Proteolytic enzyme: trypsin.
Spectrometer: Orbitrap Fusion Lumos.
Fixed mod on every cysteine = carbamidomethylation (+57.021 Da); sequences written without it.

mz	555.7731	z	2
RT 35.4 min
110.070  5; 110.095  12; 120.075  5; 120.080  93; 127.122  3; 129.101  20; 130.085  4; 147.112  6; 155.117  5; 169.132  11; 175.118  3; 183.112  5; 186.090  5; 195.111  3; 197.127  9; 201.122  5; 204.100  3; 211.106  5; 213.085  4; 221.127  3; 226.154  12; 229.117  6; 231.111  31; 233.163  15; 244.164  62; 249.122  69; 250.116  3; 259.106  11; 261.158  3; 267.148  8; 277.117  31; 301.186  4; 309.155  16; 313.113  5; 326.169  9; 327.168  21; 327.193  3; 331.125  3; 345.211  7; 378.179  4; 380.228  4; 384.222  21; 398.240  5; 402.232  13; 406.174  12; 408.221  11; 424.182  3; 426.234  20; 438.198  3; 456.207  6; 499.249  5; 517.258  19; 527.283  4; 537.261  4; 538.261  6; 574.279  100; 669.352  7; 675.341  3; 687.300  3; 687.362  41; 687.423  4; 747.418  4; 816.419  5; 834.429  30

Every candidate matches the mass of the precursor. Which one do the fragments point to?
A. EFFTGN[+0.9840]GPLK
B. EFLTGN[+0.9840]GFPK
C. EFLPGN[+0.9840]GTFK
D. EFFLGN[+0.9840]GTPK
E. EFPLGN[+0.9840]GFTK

Chosen: D (EFFLGN[+0.9840]GTPK). The b and y ions that match come to 5 for A, 4 for B, 3 for C, 10 for D and 3 for E.

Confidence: very strong, 99%
Peak identities: imm F 120.080 | y1-H2O 129.101 | y1-NH3 130.085 | y1 147.112 | y2-H2O 226.154 | int(FL-CO) 233.163 | y2 244.164 | a2 249.122 | b2-H2O 259.106 | int(FL) 261.158 | b2 277.117 | int(GN[+0.9840]GT) 331.125 | y3 345.211 | y4-H2O 384.222 | y4 402.232 | b3-H2O 406.174 | b3 424.182 | y5-H2O 499.249 | y5 517.258 | y6 574.279 | y7-H2O 669.352 | y7 687.362 | y8-H2O 816.419 | y8 834.429